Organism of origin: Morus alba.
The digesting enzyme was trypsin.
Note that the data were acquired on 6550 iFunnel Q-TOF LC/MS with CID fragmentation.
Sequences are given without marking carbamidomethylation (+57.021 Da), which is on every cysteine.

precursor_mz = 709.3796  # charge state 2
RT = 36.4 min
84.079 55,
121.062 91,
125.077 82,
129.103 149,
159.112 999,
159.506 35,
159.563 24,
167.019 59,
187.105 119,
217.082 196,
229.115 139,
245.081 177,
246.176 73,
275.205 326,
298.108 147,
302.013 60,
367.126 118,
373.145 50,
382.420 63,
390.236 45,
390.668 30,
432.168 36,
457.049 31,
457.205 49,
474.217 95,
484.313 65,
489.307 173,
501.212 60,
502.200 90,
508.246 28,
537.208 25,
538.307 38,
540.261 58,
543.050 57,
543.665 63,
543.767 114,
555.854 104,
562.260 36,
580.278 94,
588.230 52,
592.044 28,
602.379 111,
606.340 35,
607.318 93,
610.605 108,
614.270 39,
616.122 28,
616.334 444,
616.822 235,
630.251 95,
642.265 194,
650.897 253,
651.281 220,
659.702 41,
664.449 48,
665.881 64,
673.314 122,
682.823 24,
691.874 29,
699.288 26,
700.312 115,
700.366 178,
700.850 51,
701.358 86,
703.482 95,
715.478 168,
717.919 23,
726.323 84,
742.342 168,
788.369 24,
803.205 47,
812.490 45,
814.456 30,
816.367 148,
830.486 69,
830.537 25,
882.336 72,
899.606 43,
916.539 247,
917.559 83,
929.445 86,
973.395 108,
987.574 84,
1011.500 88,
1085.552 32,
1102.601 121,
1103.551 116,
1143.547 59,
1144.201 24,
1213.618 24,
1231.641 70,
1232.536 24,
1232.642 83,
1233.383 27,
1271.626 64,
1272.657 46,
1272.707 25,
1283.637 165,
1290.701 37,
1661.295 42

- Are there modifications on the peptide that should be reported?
  Negative.

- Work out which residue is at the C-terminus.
  The residue is lysine (K).

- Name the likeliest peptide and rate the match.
  #1 SVEDASNLIVDKK - 99%

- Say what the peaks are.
  275.205 (y2); 390.236 (y3); 489.307 (y4); 602.379 (y5); 715.478 (y6); 916.539 (y8); 987.574 (y9); 1102.601 (y10); 1231.641 (y11); 616.334 (y11²⁺); 187.105 (b2); 502.200 (b5); 816.367 (b8); 929.445 (b9); 1143.547 (b11); 1271.626 (b12); 129.103 (y1-H2O); 812.490 (y7-NH3); 1213.618 (y11-H2O); 607.318 (y11-H2O²⁺); 1011.500 (b10-NH3); 159.112 (a2); 474.217 (a5); 788.369 (a8); 700.366 (precursor-H2O²⁺); 700.850 (precursor-NH3²⁺); 84.079 (Imm-K-NH3); 701.358 (precursor-NH3²⁺ 13C); 1232.642 (y11 13C)